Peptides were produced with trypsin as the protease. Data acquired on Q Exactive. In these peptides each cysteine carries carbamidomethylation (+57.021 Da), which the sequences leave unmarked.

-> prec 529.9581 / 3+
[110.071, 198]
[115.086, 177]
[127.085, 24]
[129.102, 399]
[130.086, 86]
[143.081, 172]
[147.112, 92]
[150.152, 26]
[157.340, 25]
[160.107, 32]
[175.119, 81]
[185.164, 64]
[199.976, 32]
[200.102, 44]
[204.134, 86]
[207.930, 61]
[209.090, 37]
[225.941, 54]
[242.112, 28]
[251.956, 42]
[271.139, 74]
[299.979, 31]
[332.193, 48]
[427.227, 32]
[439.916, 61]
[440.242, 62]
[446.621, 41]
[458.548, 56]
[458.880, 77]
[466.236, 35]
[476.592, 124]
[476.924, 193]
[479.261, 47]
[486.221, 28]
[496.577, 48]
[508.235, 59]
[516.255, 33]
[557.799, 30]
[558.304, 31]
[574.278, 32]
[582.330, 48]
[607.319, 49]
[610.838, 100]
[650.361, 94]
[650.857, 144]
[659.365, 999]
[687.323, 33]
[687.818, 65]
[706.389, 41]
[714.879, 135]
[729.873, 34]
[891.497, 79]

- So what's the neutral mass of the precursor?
  1586.852 Da, i.e. (m/z − 1.00728) × 3.

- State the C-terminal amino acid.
  Lysine, i.e. K.

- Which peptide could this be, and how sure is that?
  1. AAQPGSGKGKVQFQGK 0.99

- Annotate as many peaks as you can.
  a2 115.086 | y1-H2O 129.102 | y1-NH3 130.086 | b2 143.081 | y1 147.112 | internal-AQ 200.102 | y2 204.134 | internal-PGS 242.112 | b3 271.139 | y3 332.193 | internal-PGSGK 427.227 | y13^3 439.916 | y4 479.261 | y11^2 582.330 | y5 607.319 | y12^2 610.838 | y13-H2O^2 650.361 | y13-NH3^2 650.857 | y13^2 659.365 | y6 706.389 | y14-NH3^2 714.879 | y8 891.497